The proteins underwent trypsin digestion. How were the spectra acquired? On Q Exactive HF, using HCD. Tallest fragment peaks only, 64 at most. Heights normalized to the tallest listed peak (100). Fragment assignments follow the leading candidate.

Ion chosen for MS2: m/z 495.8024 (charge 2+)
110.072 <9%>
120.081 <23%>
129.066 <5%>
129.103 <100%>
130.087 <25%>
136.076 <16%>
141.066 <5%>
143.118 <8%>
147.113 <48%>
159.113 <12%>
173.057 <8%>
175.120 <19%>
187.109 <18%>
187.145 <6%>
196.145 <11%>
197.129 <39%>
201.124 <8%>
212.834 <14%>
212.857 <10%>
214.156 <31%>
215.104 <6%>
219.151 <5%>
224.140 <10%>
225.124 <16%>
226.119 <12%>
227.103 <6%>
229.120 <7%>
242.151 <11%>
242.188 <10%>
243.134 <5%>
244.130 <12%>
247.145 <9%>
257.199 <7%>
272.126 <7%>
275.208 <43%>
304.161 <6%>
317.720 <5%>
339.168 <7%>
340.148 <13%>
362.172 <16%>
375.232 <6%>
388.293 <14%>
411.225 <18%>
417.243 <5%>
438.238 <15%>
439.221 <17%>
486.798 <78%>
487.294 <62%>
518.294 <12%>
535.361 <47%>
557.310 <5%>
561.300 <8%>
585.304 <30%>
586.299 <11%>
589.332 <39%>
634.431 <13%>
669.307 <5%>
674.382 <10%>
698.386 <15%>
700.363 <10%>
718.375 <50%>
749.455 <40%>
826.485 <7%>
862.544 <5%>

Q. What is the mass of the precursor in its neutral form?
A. 989.590 Da, which is the difference m/z − 1.00728 multiplied by 2.

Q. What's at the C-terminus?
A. It is lysine (K).

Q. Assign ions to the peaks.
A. 129.103 = y1-H2O; 486.798 = prec-H2O^2+; 487.294 = prec-NH3^2+; 147.113 = y1; 535.361 = y4; 275.208 = y2; 749.455 = y6; 214.156 = a2; 585.304 = b5-H2O; 130.087 = y1-NH3; 120.081 = immonium F; 187.109 = int(DV-CO); 439.221 = b4-NH3; 225.124 = b2-NH3; 362.172 = int(DVF); 698.386 = b6-H2O; 438.238 = b4-H2O; 388.293 = y3; 634.431 = y5; 340.148 = b3-NH3; 242.151 = b2; 224.140 = b2-H2O; 242.188 = int(IK); 247.145 = int(VF); 201.124 = int(LD-CO); 339.168 = b3-H2O; 826.485 = b7-H2O; 257.199 = y2-H2O; 229.120 = int(LD); 375.232 = y6^2+; 215.104 = int(DV); 317.720 = y5^2+; 862.544 = y7; 219.151 = int(VF-CO)

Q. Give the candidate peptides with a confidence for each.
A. QLDVFIKK 0.99

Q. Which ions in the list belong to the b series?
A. b2.

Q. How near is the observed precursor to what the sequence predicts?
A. Expected m/z 495.8028; deviation -0.7 ppm.

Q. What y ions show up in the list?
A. y1, y2, y3, y4, y5, y6 and y7.